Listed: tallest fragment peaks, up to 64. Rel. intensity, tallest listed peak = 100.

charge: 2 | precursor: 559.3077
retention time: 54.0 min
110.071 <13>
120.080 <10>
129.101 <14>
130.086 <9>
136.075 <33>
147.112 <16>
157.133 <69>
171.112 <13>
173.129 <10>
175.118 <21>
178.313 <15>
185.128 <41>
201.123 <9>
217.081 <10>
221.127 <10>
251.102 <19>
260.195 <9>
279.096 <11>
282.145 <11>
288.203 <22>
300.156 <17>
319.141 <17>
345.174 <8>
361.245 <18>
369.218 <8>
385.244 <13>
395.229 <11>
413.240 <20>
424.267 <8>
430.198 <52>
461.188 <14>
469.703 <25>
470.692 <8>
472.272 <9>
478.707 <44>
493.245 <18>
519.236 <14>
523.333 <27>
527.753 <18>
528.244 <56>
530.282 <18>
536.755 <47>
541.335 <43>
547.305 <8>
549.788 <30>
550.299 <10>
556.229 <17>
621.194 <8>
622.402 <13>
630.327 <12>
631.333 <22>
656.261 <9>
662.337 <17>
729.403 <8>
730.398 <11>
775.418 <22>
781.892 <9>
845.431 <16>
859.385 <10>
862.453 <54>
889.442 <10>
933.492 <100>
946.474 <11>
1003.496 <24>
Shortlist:
1) ALASLDTALDK | 0.99
Modifications: none
Mass error: -1.6 ppm
Explained intensity: 33%
Bond coverage: 6 of 10
Residues the ladder does not order: A1-L2, T7-D10
Interpreted peaks:
110.071 <13> <none>
120.080 <10> <none>
129.101 <14> <y1-H2O>
130.086 <9> <y1-NH3>
136.075 <33> <none>
147.112 <16> <y1>
157.133 <69> <a2>
171.112 <13> <none>
173.129 <10> <none>
175.118 <21> <none>
178.313 <15> <none>
185.128 <41> <b2>
201.123 <9> <none>
217.081 <10> <none>
221.127 <10> <none>
251.102 <19> <none>
260.195 <9> <none>
279.096 <11> <none>
282.145 <11> <none>
288.203 <22> <none>
300.156 <17> <int(ALD)>
319.141 <17> <none>
345.174 <8> <none>
361.245 <18> <none>
369.218 <8> <none>
385.244 <13> <int(LASL)>
395.229 <11> <none>
413.240 <20> <none>
424.267 <8> <none>
430.198 <52> <none>
461.188 <14> <none>
469.703 <25> <none>
470.692 <8> <none>
472.272 <9> <none>
478.707 <44> <none>
493.245 <18> <none>
519.236 <14> <none>
523.333 <27> <none>
527.753 <18> <none>
528.244 <56> <none>
530.282 <18> <y5-NH3>
536.755 <47> <none>
541.335 <43> <none>
547.305 <8> <y5>
549.788 <30> <none>
550.299 <10> <precursor-H2O++>
556.229 <17> <none>
621.194 <8> <none>
622.402 <13> <none>
630.327 <12> <none>
631.333 <22> <none>
656.261 <9> <none>
662.337 <17> <y6>
729.403 <8> <none>
730.398 <11> <none>
775.418 <22> <y7>
781.892 <9> <none>
845.431 <16> <y8-NH3>
859.385 <10> <none>
862.453 <54> <y8>
889.442 <10> <none>
933.492 <100> <y9>
946.474 <11> <none>
1003.496 <24> <none>

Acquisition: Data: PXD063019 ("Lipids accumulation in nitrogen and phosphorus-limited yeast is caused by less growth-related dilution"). Species in the dataset: Yarrowia lipolytica and Rhodotorula toruloides. The sample: strain: IFO0880; material: cells; method: label-free data-dependent acquisition, Orbitrap Fusion Lumos. The enzyme used for digestion was trypsin. Fragmentation used: HCD.